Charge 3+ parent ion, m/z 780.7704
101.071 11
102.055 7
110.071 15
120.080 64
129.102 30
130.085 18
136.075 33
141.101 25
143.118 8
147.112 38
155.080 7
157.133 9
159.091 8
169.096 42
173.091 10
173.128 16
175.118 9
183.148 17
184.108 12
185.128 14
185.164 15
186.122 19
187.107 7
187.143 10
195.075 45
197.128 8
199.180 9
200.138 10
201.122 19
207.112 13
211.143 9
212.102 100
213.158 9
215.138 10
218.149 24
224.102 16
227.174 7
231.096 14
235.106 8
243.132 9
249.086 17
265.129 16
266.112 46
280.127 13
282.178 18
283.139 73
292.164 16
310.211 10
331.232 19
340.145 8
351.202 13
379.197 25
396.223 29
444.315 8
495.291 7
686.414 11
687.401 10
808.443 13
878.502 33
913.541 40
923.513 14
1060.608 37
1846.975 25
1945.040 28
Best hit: NPALVTELEQK[Carbamidomethyl]FGAVNQLLAK [moderate]
Precursor neutral mass: 2339.289 Da
What each peak is:
ion	m/z
b2	212.102
b3	283.139
Imm-F	120.080
b3-NH3	266.112
b2-NH3	195.075
int(PA)	169.096
y9	913.541
y1	147.112
y10	1060.608
y1-H2O	129.102
b4	396.223
int(PA-CO)	141.101
b4-NH3	379.197
y2	218.149
y3	331.232
y2-NH3	201.122
y1-NH3	130.085
int(PAL)	282.178
b3-H2O	265.129
int(LV-CO)	185.164
int(TE)	231.096
int(AL)	185.128
a2	184.108
Imm-Q	101.071
y6	686.414
int(EL-CO)	215.138
y2-H2O	200.138
y12^2	687.401
int(LL-CO)	199.180
int(LV)	213.158
int(AL-CO)	157.133
int(EL)	243.132
y4	444.315
b5	495.291
int(LL)	227.174
Imm-E	102.055

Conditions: Proteolytic enzyme: trypsin. Acquisition instrument: Q Exactive. Where isotope peaks gave a fragment's charge, it was converted to its singly charged m/z.